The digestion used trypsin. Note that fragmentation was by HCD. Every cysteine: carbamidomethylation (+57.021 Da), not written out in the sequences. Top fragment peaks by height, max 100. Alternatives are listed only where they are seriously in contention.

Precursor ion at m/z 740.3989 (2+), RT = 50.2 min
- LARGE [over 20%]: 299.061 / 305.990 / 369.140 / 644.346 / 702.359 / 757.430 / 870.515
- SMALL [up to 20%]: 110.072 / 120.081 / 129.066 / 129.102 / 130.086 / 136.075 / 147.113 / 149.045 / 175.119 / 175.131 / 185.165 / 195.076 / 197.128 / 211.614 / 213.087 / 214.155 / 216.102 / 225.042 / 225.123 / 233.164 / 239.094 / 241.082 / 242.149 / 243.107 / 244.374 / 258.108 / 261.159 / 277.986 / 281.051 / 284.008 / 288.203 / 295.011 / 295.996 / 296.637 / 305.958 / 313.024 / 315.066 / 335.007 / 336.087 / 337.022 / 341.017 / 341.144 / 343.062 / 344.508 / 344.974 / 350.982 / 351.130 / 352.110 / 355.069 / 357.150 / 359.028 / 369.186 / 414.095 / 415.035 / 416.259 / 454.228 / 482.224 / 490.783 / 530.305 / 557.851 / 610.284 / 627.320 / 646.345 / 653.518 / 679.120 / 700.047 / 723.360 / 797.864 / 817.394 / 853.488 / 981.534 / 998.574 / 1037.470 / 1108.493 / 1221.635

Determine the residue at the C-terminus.
It is arginine (R).

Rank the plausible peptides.
#1 [Gln->pyro-Glu]-QEQLQLINNQLR - confident, 99%

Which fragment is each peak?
[(175.119, "y1"), (288.203, "y2"), (416.259, "y3"), (530.305, "y4"), (644.346, "y5"), (757.430, "y6"), (870.515, "y7"), (998.574, "y8"), (241.082, "b2"), (369.140, "b3"), (482.224, "b4"), (610.284, "b5"), (723.360, "b6"), (627.320, "y5-NH3"), (853.488, "y7-NH3"), (351.130, "b3-H2O"), (352.110, "b3-NH3"), (213.087, "a2"), (341.144, "a3"), (454.228, "a4"), (214.155, "internal QL-CO"), (242.149, "internal QL"), (243.107, "internal NQ"), (258.108, "internal EQ"), (357.150, "internal NNQ")]

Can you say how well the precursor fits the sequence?
Since the calculated m/z is 740.3993, the error works out to -0.6 ppm.